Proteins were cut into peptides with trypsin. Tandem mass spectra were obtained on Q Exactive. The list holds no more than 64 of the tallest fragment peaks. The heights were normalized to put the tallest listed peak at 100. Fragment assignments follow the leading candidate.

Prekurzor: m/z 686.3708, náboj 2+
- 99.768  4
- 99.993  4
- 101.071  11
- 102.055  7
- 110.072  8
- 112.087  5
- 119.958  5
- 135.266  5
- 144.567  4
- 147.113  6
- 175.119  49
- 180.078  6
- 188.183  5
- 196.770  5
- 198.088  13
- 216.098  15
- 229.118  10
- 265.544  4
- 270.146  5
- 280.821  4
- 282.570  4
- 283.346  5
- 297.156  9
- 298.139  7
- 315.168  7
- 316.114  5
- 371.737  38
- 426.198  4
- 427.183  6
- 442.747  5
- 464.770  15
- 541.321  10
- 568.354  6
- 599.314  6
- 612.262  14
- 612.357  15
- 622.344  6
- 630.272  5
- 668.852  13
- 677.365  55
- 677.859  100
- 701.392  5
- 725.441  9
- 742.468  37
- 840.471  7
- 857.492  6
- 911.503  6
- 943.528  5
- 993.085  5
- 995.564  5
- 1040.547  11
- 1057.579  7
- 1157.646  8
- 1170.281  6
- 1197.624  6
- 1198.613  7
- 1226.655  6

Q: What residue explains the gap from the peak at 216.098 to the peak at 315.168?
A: The spacing of 99.070 matches valine (V), whose residue mass is 99.068.

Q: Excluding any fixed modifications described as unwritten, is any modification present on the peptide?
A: Negative.

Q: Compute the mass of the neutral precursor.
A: First m/z − 1.00728, then × 2: 1370.727 Da.

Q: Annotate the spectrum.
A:
y1	175.119
y6	742.468
y6++	371.737
y7	857.492
y8++	464.770
y9	1057.579
y11++	622.344
b2	216.098
b3	315.168
b6	630.272
b11	1197.624
b11++	599.314
y4-NH3	541.321
y5-NH3	612.357
y6-NH3	725.441
y7-NH3	840.471
y8-NH3	911.503
y9-NH3	1040.547
y11-NH3	1226.655
b2-H2O	198.088
b3-H2O	297.156
b3-NH3	298.139
b4-H2O	426.198
b4-NH3	427.183
b6-H2O	612.262
a1	101.071
precursor-H2O++	677.365
precursor-NH3++	677.859
internal-VE	229.118
internal-EAD	316.114
imm. E	102.055
imm. R-NH3	112.087

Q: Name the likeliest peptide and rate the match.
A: QSVEADIANLRR
Assignment confidence: 0.99
Runners-up: none

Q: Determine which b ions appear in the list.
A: b2, b3, b6 and b11.

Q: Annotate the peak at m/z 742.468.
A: It is y6 at m/z 742.468: the last 6 residues (IANLRR), charge 1+.

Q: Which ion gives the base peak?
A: The peak at m/z 677.859 is the ion precursor-NH3++, which here means the whole peptide after loss of ammonia.